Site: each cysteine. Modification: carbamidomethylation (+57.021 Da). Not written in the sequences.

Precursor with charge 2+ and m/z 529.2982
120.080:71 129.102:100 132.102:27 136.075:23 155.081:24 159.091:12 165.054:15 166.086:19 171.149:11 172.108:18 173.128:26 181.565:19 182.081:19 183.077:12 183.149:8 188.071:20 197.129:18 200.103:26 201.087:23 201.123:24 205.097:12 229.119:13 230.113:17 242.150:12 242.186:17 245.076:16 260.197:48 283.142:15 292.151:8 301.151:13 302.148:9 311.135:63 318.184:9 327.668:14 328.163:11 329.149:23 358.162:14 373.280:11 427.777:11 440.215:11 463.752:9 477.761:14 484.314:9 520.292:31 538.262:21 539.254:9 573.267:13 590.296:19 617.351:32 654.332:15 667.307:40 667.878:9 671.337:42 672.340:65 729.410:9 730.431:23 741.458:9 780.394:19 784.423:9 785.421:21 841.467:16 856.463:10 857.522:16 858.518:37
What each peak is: 132.10: y1 +L; 260.20: y2 +K; 373.28: y3 +L; 617.35: y5 +DE; 730.43: y6 +I; 200.10: b2 +QA; 328.16: b3 +Q; 463.75: b8++; 242.19: y2-H2O; 484.31: y4-H2O; 841.47: y7-NH3; 183.08: b2-NH3; 311.14: b3-NH3; 538.26: b5-H2O; 667.31: b6-H2O; 780.39: b7-H2O; 172.11: a2; 520.29: prec-H2O++; 358.16: internal-IDE
Best hit: QAQIDELKL
Match confidence: 0.99
Theoretical neutral mass: 1056.5815 Da
Error: +0.3 ppm
Intensity explained: 33%
Taxon: Homo sapiens
Precursor neutral mass: 1056.582 Da
Stretches of unproven order: Q1-A2, D5-E6

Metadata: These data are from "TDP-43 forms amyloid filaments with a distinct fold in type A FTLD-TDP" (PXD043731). Sample origin: Homo sapiens. Sarkosyl-insoluble, pronase-treated TDP-43 filaments dissolved in HFIP, reduced, alkylated, chymotrypsin-digested, STAGE-tip fractionated; nanoLC C18 (HSS T3) on Orbitrap Eclipse, DDA HCD MS2. Proteolytic enzyme: chymotrypsin. Spectra from Orbitrap Eclipse, fragmentation method HCD.